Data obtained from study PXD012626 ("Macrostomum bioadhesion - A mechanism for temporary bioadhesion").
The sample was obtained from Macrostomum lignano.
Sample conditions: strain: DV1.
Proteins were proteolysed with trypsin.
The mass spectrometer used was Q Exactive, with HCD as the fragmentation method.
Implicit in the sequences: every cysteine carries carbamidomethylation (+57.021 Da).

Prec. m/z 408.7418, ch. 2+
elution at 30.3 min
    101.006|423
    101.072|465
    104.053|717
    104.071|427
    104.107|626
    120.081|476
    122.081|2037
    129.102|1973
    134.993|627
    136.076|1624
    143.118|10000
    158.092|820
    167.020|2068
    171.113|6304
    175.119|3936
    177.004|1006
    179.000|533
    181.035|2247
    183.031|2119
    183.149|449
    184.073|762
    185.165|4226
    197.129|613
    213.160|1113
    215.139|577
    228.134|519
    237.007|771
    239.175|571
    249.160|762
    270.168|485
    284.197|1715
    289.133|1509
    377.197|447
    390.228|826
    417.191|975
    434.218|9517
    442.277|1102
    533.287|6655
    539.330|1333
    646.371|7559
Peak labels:
m/z 175.12: y1+
m/z 377.20: y3+
m/z 434.22: y4+
m/z 533.29: y5+
m/z 646.37: y6+
m/z 171.11: b2+
m/z 284.20: b3+
m/z 158.09: y1-NH3+
m/z 289.13: y2-NH3+
m/z 417.19: y4-NH3+
m/z 143.12: a2+
m/z 185.17: int. VL-CO
m/z 213.16: int. VL
m/z 228.13: int. VGA
m/z 104.05: M immonium
Best candidate: AVLVGAMR, 99%
Matched intensity: 69% | Backbone bonds with an ion: 5 of 7 | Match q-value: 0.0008 | Observed mass: 815.469 Da